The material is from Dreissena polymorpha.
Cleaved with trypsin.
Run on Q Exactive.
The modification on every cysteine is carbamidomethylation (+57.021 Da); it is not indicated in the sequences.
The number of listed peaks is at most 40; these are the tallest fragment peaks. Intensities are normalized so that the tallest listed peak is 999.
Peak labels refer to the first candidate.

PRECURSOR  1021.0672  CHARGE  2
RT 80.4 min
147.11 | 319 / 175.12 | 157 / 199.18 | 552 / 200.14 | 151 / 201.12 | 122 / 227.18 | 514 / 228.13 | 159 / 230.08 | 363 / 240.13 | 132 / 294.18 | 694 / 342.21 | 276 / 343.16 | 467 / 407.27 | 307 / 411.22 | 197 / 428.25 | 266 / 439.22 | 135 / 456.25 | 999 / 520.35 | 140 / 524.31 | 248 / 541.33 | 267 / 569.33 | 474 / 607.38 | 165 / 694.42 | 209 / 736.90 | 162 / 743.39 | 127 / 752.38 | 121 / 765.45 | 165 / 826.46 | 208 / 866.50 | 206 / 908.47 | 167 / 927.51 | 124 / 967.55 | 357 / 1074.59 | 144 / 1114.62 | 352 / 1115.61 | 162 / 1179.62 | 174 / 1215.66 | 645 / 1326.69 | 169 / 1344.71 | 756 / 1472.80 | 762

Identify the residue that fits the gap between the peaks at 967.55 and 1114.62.
Peak-to-peak difference 147.07; matches phenylalanine (F), residue mass 147.07.

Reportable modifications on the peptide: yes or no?
The answer is no.

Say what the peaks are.
147.11	y1
199.18	a2
200.14	int. NI-CO
201.12	int. SL
227.18	b2
228.13	int. NI
230.08	int. DN
294.18	y2
342.21	b3
343.16	int. IDN
407.27	y3
428.25	a4
439.22	b4-NH3
456.25	b4
520.35	y4
541.33	a5
569.33	b5
607.38	y5
694.42	y6
736.90	y13^2+
752.38	b14-H2O^2+
765.45	y7
826.46	b7
866.50	y8
927.51	b8
967.55	y9
1074.59	b9
1114.62	y10
1215.66	y11
1326.69	y12-H2O
1344.71	y12
1472.80	y13

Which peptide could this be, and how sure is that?
IIDNIKETFTTASSLLFK
Estimated confidence: near certain

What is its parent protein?
VWFA domain-containing protein (DPMN_143807, A0A9D4JKC9), residues 43 to 60.

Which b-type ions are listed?
b2, b3, b4, b5, b7, b8 and b9.

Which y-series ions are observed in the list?
y1, y2, y3, y4, y5, y6, y7, y8, y9, y10, y11, y12 and y13.

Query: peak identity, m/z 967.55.
The identity of the m/z 967.55 peak is y9: the last 9 residues (TTASSLLFK), charge 1+.